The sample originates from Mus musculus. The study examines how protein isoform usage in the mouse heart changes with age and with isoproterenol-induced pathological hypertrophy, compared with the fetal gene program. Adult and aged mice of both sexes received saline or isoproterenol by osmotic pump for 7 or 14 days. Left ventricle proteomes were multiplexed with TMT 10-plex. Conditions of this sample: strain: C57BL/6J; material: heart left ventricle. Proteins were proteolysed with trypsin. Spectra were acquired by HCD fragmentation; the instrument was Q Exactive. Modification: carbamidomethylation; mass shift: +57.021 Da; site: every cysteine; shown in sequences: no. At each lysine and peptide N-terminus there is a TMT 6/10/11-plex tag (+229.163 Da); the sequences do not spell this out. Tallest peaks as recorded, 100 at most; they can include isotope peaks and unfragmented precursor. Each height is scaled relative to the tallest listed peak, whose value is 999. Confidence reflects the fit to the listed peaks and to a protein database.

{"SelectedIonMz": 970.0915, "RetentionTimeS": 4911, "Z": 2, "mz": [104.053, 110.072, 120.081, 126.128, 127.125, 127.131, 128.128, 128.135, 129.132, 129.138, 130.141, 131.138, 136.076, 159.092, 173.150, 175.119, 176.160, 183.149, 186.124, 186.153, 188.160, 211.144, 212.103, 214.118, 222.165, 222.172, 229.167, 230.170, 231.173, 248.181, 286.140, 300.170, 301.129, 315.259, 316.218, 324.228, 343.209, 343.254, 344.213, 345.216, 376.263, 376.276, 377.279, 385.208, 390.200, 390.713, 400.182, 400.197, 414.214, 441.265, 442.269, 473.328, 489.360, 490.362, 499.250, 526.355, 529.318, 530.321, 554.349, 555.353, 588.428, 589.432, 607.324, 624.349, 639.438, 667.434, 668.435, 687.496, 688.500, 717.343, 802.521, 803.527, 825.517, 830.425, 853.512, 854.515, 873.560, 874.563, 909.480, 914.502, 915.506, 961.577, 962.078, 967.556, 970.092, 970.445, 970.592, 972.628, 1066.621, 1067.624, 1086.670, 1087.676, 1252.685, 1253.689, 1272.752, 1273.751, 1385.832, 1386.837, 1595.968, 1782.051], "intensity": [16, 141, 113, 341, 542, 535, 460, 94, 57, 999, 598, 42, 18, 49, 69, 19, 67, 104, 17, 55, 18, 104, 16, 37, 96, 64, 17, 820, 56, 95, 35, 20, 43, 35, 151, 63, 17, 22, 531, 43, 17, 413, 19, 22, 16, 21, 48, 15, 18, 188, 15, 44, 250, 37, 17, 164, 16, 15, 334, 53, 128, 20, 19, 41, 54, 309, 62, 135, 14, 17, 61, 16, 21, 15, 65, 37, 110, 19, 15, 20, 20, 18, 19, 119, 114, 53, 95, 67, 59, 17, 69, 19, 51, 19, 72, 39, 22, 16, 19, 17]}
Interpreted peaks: 126.128 reporter ion, 127.125 reporter ion, 127.131 reporter ion, 128.128 reporter ion, 128.135 reporter ion, 129.132 reporter ion, 129.138 reporter ion, 130.141 reporter ion, 131.138 reporter ion, 159.092 immonium W, 183.149 internal PI-CO, 186.124 internal NV-CO, 211.144 internal PI, 214.118 internal NV, 230.170 cleaved tag, 231.173 cleaved tag iso1, 286.140 internal VAD, 300.170 internal LW, 301.129 internal WN, 316.218 a1, 324.228 internal PIL, 344.213 b1, 345.216 b1 iso1, 376.276 y1, 377.279 y1 iso1, 385.208 internal VADV, 400.182 internal NVAD, 400.197 internal WNV, 414.214 internal LWN, 441.265 b2, 442.269 b2 iso1, 489.360 y2, 490.362 y2 iso1, 526.355 a3, 554.349 b3, 555.353 b3 iso1, 588.428 y3, 589.432 y3 iso1, 624.349 internal PILWN, 639.438 a4, 667.434 b4, 668.435 b4 iso1, 687.496 y4, 688.500 y4 iso1, 802.521 y5, 803.527 y5 iso1, 825.517 a5, 853.512 b5, 854.515 b5 iso1, 873.560 y6, 874.563 y6 iso1, 961.577 prec-NH3 2+, 962.078 prec-NH3 2+ iso1, 967.556 b6, 970.092 prec 2+, 970.592 prec 2+ iso1, 972.628 y7, 1066.621 b7, 1067.624 b7 iso1, 1086.670 y8, 1087.676 y8 iso1, 1252.685 b9, 1253.689 b9 iso1, 1272.752 y9, 1273.751 y9 iso1, 1385.832 y10, 1386.837 y10 iso1, 1595.968 y12
Suggested sequence: NPILWNVADVVIK
Chance of being right: 0.99
Intensity explained: 89%
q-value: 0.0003
Source protein: Dolichyl-diphosphooligosaccharide--protein glycosyltransferase subunit 2 (Rpn2, Q9DBG6)
Order taken from the database: none